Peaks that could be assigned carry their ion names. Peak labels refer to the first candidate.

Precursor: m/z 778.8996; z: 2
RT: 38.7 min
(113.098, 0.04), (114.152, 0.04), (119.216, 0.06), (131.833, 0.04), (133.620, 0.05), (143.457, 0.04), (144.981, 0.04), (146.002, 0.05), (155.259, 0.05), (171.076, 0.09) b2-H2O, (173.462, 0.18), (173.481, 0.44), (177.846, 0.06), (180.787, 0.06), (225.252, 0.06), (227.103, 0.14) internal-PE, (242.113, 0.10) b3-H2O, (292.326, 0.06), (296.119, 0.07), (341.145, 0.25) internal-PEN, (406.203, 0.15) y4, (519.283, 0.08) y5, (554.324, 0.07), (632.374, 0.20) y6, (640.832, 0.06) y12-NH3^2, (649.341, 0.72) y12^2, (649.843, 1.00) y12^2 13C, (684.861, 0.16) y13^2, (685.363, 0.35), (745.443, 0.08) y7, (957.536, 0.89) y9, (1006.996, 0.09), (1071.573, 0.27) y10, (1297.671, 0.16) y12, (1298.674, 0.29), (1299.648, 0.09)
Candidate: STAPENPDILLSGSR - high, 99%
PTMs: none
Chemical formula: C65H109N19O25
Calculated monoisotopic mass: 1555.7842 Da
Error: +0.3 ppm
Share of listed intensity explained: 66%
Bond coverage: 8 of 14
Precursor neutral mass: 1555.785 Da
Termini: one end was not made by the enzyme

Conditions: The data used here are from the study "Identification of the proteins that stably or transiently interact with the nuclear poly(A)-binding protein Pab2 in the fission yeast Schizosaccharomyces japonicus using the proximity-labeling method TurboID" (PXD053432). Origin (species): Schizosaccharomyces japonicus. The sample: material: vegetative cells; genotype: parental strain (untagged); treatment: no bait (parental control); extract: streptavidin enrichment of biotinylated proteins. The peptides result from digestion with trypsin. Fragment spectra were generated by HCD and measured on Orbitrap Fusion.